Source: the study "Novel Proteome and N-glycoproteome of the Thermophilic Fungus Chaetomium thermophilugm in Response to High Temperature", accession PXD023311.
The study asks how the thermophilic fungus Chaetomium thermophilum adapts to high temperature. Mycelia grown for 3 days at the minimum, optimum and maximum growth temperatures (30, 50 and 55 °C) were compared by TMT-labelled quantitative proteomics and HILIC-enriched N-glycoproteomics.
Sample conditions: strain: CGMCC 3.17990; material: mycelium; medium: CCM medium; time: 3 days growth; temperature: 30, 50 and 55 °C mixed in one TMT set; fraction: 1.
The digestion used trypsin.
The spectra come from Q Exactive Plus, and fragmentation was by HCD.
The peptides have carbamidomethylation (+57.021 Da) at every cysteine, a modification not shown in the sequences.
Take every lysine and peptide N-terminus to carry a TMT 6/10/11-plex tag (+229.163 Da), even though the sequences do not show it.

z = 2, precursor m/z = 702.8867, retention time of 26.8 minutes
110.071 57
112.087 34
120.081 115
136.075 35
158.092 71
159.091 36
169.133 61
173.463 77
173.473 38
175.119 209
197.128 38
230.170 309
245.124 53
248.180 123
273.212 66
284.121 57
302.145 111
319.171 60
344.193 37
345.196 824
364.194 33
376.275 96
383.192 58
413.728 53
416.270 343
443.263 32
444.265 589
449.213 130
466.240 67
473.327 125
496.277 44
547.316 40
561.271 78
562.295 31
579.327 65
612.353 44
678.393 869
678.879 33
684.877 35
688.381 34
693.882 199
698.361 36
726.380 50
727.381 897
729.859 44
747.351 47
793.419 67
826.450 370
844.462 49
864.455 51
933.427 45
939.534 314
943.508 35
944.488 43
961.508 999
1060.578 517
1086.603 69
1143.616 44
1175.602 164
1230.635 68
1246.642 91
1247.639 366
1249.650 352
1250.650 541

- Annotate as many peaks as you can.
  961.508 is y9+, 727.381 is b5+, 678.393 is y6+, 345.196 is b1+, 444.265 is b2+, 1060.578 is y10+, 826.450 is b6+, 416.270 is a2+, 939.534 is b7+, 230.170 is intact tag, 175.119 is y1+, 693.882 is precursor-H2O++, 449.213 is y4-NH3+, 120.081 is immonium F, 302.145 is y3-NH3+, 158.092 is y1-NH3+, 1086.603 is b8+, 793.419 is y7+, 466.240 is y4+, 579.327 is y5+, 169.133 is VP-CO internal, 319.171 is y3+, 383.192 is VPAD internal, 284.121 is PAD internal, 245.124 is y2-NH3+, 864.455 is y8+, 612.353 is b4+, 1143.616 is b9+, 496.277 is PADVL internal, 944.488 is y9-NH3+, 197.128 is VP internal, 112.087 is immonium R-NH3, 562.295 is y5-NH3+

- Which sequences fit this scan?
  DVPADVLFGSR, confident, 99%

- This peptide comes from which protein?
  Dolichyl-phosphate-mannose--protein mannosyltransferase (CTHT_0011540, G0S0X1, Chaetomium thermophilum), residues 335 to 345.

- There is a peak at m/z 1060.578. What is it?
  It is y10+ at m/z 1060.578: the last 10 residues (VPADVLFGSR), charge 1+.

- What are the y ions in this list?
  y1, y3, y4, y5, y6, y7, y8, y9 and y10.

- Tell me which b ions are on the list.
  b1, b2, b4, b5, b6, b7, b8 and b9.